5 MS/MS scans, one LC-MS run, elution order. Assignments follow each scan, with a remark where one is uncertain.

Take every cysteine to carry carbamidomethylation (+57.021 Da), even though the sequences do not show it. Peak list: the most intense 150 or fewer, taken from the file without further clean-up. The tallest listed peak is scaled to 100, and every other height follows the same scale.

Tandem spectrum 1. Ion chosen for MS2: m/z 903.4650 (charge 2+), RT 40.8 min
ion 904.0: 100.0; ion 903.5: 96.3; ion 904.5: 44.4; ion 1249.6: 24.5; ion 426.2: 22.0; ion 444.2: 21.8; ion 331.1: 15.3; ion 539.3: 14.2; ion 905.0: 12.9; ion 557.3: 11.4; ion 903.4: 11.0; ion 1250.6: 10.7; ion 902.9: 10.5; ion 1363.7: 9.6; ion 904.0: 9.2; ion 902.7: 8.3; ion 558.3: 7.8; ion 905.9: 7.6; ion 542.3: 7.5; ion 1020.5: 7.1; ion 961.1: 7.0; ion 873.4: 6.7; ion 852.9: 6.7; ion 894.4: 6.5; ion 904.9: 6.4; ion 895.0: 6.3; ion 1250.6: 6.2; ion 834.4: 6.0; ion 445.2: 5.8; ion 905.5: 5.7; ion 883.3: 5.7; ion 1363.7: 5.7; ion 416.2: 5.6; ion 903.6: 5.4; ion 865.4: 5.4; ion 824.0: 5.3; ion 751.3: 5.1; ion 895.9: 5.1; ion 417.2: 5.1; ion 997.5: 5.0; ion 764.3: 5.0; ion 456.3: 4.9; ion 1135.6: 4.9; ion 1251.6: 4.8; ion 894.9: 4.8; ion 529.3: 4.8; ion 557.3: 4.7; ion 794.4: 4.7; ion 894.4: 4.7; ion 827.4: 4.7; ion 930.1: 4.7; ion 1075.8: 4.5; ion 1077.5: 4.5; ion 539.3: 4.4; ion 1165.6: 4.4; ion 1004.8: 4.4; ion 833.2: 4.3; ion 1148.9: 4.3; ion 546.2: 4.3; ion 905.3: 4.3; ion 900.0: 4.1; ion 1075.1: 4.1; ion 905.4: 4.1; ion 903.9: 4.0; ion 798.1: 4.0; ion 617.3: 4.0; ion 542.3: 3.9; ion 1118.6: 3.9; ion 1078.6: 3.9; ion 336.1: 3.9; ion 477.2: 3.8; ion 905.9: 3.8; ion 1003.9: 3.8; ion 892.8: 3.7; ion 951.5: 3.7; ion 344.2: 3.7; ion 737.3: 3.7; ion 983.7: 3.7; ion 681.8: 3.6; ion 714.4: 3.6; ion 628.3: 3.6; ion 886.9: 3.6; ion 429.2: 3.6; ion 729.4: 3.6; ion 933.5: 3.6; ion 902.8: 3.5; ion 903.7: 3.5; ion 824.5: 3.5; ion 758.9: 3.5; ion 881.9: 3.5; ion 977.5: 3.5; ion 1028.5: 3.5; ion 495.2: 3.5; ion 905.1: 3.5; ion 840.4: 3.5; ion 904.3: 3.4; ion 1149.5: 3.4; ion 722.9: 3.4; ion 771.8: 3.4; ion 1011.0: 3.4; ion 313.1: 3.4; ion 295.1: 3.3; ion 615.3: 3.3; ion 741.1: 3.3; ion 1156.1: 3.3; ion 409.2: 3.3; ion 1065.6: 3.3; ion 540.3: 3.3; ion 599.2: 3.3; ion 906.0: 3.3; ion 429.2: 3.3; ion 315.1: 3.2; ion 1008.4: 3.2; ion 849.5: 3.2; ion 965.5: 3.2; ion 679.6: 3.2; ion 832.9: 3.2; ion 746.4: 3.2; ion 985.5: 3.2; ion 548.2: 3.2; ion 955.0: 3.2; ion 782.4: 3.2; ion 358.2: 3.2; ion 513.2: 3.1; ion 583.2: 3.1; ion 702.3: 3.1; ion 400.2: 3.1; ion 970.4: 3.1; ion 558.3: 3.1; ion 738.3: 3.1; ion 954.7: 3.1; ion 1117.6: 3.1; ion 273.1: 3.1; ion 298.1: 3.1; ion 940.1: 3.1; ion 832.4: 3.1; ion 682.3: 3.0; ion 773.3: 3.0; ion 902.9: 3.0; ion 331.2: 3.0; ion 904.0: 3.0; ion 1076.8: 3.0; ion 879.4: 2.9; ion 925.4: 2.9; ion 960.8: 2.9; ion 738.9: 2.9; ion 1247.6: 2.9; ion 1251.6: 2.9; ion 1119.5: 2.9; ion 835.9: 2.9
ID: TGATILN[Deamidated]GGSIDYLANPK
Conf.: 60%
Lower-ranked matches: another sequence or form, probability 40%
Explained peaks: 358.2: y3 +NPK, 429.2: y4 +A, 542.3: y5 +L, 933.5: y8 +IDY, 1020.5: y9 +S, 1077.5: y10 +G, 1249.6: y12 +N[Deamidated]G, 331.1: b4, 444.2: b5 +I, 557.3: b6 +L, 729.4: b8 +N[Deamidated]G, 873.4: b10 +GS, 1117.6: y11-NH3, 313.1: b4-H2O, 426.2: b5-H2O, 1247.6: b13-NH3, 416.2: a5, 529.3: a6, 539.3: b6-H2O or y10²⁺, 894.4: p-H2O²⁺, 445.2: b5 iso1, 1078.6: y10 iso1, 1250.6: y12 iso1

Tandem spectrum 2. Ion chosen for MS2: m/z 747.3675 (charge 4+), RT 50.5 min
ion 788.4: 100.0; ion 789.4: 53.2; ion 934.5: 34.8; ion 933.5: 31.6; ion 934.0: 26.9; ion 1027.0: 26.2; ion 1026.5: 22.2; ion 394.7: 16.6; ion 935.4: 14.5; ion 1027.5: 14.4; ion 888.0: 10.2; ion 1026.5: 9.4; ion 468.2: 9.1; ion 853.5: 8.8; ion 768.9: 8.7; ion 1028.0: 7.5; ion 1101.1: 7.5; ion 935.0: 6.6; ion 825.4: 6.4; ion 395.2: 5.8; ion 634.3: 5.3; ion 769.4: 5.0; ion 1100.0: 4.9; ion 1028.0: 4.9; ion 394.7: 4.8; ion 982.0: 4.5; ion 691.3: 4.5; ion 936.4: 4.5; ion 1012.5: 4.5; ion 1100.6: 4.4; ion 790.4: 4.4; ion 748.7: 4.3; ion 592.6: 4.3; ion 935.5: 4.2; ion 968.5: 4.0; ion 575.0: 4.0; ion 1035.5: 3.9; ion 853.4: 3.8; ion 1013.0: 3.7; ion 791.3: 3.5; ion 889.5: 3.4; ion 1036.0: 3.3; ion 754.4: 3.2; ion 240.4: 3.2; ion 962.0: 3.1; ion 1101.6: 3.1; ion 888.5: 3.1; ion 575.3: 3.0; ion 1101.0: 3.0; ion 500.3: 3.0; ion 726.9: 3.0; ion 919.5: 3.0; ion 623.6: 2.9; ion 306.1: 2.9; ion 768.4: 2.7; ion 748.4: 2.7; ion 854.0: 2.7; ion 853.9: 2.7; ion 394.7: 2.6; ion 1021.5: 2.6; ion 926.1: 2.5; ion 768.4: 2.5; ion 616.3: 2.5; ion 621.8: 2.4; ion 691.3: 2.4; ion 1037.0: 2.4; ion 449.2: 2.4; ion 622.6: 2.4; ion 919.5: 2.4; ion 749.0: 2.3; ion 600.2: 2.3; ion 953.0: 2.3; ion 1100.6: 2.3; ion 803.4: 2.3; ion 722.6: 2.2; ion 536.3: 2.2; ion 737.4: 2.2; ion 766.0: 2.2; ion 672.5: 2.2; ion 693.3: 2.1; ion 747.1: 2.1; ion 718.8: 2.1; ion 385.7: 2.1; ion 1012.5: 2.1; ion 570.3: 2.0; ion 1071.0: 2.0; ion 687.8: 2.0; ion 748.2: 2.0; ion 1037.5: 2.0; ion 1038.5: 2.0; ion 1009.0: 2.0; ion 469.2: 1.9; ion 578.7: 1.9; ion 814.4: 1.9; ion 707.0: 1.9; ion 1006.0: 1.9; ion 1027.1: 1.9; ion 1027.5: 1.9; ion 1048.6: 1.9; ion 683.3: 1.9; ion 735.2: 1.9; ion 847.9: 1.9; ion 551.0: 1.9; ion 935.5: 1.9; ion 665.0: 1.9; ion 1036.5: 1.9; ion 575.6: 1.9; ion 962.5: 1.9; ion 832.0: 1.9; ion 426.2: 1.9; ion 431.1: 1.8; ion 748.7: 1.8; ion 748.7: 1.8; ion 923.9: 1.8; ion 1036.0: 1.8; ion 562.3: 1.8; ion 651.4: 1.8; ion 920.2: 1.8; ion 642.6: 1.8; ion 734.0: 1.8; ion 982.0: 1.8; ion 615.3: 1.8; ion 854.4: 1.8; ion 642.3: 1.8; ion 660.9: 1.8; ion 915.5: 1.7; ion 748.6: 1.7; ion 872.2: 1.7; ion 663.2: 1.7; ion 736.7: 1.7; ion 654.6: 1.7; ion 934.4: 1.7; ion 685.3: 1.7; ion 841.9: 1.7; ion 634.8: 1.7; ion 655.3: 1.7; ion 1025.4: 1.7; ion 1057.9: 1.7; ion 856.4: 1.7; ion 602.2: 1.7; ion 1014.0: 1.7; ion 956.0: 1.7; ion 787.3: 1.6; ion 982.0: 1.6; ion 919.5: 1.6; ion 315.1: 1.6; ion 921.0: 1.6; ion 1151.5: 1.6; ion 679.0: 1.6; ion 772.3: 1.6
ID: VAQ[Deamidated]VIHGRWAM[Oxidation]LGVLGCWFPECINR
Conf.: 75%
Lower-ranked matches: another sequence or form, probability 25%
Explained peaks: 691.3: y5, 788.4: y6 +P, 394.7: y6²⁺, 468.2: y7²⁺ +F, 934.5: y15²⁺, 768.9: b14²⁺, 853.5: b16²⁺ +LG, 933.5: b17²⁺ +C, 1027.0: b18²⁺ +W, 789.4: y6 iso1

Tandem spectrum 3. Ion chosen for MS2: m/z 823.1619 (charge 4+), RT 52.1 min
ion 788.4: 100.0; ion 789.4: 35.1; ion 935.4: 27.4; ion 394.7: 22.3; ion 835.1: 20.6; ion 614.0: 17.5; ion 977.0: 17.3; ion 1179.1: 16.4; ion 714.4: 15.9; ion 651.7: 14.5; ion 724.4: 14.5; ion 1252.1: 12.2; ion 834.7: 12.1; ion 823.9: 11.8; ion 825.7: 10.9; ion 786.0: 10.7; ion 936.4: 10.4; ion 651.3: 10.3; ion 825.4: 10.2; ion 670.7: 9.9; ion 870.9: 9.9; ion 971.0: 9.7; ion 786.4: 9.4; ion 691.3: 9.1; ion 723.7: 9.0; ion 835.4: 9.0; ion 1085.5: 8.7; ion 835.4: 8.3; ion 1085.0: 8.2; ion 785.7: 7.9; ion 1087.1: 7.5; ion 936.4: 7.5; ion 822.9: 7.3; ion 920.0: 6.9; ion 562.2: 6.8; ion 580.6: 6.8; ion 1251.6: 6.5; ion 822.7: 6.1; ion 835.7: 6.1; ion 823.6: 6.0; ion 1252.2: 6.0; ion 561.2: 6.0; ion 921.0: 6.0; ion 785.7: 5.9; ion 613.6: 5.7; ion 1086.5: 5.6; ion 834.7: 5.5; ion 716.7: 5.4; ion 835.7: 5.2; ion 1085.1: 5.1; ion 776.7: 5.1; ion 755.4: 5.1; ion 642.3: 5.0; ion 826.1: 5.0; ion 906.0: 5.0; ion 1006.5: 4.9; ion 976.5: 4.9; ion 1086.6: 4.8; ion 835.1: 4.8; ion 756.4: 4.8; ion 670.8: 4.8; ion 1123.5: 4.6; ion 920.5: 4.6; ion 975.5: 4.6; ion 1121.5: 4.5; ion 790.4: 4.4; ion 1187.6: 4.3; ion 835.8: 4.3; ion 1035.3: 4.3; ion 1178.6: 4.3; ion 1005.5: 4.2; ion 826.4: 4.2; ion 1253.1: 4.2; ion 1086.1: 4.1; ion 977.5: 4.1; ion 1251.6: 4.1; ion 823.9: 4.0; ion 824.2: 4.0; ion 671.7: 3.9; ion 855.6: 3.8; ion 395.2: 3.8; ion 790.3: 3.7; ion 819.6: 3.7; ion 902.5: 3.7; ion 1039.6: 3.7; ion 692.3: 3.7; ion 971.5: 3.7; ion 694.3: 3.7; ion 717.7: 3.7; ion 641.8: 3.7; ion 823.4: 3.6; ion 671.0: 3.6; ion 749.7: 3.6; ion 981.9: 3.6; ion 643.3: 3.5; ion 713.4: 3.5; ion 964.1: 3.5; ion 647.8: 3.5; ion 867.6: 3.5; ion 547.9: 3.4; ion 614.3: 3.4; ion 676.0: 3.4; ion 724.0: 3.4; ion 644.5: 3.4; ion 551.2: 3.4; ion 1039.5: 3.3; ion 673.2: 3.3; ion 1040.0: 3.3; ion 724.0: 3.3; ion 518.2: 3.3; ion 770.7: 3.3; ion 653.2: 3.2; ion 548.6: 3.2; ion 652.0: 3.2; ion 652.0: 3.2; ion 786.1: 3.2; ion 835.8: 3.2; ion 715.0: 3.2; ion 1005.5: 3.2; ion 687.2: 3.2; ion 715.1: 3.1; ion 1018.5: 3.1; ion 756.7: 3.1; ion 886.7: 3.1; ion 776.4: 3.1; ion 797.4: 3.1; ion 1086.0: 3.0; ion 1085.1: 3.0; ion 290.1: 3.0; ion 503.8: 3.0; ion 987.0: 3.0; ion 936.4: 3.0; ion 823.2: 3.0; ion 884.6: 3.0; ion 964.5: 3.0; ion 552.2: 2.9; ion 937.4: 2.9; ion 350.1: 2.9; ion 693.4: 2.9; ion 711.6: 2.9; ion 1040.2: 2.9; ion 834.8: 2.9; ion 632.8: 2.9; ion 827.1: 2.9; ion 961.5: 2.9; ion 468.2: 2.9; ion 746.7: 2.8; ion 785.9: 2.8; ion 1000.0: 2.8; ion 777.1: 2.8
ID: YRVAQ[Deamidated]VIHGRWAMLGVLGCWFPECINR
Conf.: 65%
Lower-ranked matches: another sequence or form, probability 35%
Explained peaks: 562.2: y4, 691.3: y5 +E, 788.4: y6 +P, 394.7: y6²⁺, 935.4: y7 +F, 1121.5: y8 +W, 870.9: b15²⁺, 614.0: b16³⁺ +V, 977.0: b17²⁺ +L, 651.7: b17³⁺, 670.7: b18³⁺ +G, 1085.5: b19²⁺ +C, 1252.1: b21²⁺ +WF, 835.1: b21³⁺, 692.3: y5 iso1, 789.4: y6 iso1, 936.4: y7 iso1

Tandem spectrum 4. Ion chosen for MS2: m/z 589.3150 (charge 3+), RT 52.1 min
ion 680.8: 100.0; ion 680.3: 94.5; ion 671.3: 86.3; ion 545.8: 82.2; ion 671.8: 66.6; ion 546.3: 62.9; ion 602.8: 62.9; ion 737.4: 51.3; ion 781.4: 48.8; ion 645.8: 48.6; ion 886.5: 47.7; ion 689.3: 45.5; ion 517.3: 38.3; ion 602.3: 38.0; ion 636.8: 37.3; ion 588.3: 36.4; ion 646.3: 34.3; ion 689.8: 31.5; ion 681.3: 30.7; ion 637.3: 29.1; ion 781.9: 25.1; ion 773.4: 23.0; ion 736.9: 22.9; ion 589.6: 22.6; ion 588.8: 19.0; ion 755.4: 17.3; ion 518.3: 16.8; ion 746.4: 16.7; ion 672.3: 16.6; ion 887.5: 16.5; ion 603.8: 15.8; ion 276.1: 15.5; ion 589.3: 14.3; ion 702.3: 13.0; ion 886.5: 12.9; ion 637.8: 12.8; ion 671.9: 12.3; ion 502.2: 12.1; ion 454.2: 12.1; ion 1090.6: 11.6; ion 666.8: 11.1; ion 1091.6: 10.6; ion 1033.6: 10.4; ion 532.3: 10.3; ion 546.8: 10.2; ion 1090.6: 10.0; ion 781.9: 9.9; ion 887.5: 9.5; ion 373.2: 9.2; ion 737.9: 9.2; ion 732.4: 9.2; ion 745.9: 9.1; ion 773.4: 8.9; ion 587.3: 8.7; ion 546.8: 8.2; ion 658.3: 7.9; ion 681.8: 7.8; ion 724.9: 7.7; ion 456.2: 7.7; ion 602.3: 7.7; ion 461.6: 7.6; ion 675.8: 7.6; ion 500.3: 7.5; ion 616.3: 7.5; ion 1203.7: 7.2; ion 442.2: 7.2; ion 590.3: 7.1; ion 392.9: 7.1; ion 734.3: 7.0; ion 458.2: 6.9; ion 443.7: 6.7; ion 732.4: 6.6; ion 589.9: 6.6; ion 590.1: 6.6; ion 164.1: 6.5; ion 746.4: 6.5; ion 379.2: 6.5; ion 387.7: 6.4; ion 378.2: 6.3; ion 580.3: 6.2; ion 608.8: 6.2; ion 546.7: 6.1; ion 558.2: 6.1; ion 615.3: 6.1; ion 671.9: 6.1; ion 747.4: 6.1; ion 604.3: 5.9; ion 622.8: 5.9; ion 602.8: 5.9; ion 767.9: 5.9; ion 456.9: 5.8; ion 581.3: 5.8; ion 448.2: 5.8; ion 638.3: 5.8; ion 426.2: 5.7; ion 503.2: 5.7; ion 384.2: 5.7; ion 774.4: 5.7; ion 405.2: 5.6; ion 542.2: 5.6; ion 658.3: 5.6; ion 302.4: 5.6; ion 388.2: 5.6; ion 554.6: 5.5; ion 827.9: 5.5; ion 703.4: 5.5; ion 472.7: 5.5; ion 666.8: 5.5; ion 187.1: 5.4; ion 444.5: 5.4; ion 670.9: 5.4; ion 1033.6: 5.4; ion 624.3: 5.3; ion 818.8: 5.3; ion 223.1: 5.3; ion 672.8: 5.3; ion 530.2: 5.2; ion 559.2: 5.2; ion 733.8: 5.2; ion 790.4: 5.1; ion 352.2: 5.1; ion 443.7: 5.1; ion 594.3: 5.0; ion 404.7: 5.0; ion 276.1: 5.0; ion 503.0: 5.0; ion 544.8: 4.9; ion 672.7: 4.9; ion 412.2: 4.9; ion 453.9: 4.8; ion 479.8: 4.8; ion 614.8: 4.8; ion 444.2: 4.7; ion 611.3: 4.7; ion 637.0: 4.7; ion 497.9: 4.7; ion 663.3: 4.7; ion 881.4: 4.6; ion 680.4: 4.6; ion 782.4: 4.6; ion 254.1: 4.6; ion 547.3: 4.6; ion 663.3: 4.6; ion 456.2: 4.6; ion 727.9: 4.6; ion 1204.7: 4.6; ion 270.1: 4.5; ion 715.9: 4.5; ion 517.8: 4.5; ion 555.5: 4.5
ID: LNHHLSALFGLSSLAW
Conf.: 99%
Explained peaks: 276.1: y2 +AW, 502.2: b4, 615.3: b5 +L, 702.3: b6 +S, 773.4: b7 +A, 886.5: b8 +L, 1033.6: b9 +F, 517.3: b9²⁺, 1090.6: b10 +G, 545.8: b10²⁺, 1203.7: b11 +L, 602.8: b11²⁺, 645.8: b12²⁺ +S, 689.3: b13²⁺ +S, 746.4: b14²⁺ +L, 781.4: b15²⁺ +A, 755.4: b7-H2O, 636.8: b12-H2O²⁺, 680.3: b13-H2O²⁺, 736.9: b14-H2O²⁺, 587.3: a5, 703.4: b6 iso1, 1204.7: b11 iso1

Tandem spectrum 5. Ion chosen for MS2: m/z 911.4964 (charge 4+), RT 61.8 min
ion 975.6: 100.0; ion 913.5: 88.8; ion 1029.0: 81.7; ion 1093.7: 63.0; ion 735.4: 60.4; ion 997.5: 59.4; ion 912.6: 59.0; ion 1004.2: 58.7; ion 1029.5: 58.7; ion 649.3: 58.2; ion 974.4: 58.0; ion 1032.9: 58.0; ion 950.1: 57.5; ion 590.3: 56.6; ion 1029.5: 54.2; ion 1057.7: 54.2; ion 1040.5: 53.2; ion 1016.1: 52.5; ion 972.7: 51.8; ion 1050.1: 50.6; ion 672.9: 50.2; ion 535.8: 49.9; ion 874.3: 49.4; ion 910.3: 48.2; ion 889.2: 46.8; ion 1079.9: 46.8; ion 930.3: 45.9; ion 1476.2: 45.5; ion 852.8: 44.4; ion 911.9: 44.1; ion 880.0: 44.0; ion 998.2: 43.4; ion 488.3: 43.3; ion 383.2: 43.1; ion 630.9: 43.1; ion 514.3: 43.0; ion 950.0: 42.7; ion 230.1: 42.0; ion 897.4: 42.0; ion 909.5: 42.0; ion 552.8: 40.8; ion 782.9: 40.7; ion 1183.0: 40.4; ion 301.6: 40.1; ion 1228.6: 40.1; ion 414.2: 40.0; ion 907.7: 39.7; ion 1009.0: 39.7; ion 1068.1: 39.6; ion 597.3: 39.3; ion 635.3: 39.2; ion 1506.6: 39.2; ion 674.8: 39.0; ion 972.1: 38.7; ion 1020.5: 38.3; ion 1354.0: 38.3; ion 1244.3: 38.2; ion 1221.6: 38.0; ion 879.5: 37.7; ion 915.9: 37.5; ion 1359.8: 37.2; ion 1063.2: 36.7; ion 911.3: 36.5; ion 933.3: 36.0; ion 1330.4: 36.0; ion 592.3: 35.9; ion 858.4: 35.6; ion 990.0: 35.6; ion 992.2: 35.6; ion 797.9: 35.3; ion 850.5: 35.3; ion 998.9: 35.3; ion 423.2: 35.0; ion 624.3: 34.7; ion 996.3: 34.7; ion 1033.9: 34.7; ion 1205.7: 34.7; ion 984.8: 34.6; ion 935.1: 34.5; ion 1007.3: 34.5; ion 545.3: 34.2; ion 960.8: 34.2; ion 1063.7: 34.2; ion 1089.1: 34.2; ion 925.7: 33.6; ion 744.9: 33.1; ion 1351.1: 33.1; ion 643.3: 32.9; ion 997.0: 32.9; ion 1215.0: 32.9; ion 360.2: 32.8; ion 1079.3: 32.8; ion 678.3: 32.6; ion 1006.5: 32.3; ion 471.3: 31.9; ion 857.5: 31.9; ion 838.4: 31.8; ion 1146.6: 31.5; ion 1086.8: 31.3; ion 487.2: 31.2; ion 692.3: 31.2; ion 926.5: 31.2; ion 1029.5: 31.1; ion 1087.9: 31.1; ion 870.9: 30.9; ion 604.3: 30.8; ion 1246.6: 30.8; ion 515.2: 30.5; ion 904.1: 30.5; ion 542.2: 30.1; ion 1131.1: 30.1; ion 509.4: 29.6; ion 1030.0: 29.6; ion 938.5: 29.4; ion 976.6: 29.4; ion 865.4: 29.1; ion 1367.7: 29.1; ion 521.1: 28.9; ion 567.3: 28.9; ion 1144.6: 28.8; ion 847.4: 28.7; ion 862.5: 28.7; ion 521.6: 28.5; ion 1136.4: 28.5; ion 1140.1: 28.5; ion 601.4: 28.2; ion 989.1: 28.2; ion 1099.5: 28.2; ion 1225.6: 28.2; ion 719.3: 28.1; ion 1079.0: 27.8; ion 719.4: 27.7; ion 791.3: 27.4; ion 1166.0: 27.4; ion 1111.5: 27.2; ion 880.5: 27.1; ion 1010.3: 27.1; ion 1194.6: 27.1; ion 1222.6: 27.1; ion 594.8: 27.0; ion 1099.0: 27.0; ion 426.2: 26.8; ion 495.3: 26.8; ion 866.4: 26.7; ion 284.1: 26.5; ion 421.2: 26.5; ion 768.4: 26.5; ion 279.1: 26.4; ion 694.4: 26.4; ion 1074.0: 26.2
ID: LVHAQSILLILGTQVLLM[Oxidation]GAAEAYRTGN[Deamidated]GLGNFGK
Conf.: 25%
Lower-ranked matches: another sequence or form, probability 75%
Explained peaks: 635.3: y6, 692.3: y7 +G, 915.9: y18²⁺, 972.7: y19²⁺ +L, 1029.0: y20²⁺ +L, 1079.0: y21²⁺ +V, 719.4: y21³⁺, 1221.6: y24²⁺ +GTQ, 421.2: b4, 862.5: b8, 975.6: b9 +L, 601.4: b11²⁺ +IL, 1359.8: b13 +GT, 1009.0: b19²⁺, 1476.2: b28²⁺, 847.4: y9-NH3, 1144.6: b22²⁺ or y33³⁺, 976.6: b9 iso1

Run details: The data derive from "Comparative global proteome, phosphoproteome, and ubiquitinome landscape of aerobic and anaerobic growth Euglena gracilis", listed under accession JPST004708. Sample species: Euglena gracilis. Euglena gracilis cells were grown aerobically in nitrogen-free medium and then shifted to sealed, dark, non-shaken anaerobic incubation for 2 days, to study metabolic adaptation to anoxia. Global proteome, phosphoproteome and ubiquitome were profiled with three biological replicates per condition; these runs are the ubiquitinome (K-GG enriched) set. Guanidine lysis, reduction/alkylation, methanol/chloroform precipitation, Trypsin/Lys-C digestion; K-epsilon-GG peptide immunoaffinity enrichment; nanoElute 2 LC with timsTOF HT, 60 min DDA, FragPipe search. Experimental condition: strain: NIES-48; material: cells; treatment: aerobic; medium: nitrogen-free modified Cramer-Myers medium pH 3.5; extract: K-epsilon-GG ubiquitin remnant peptide enrichment; method: timsTOF HT, 60 min gradient, DDA. The digest was prepared with trypsin. Fragment m/z values are accurate only to about 0.5.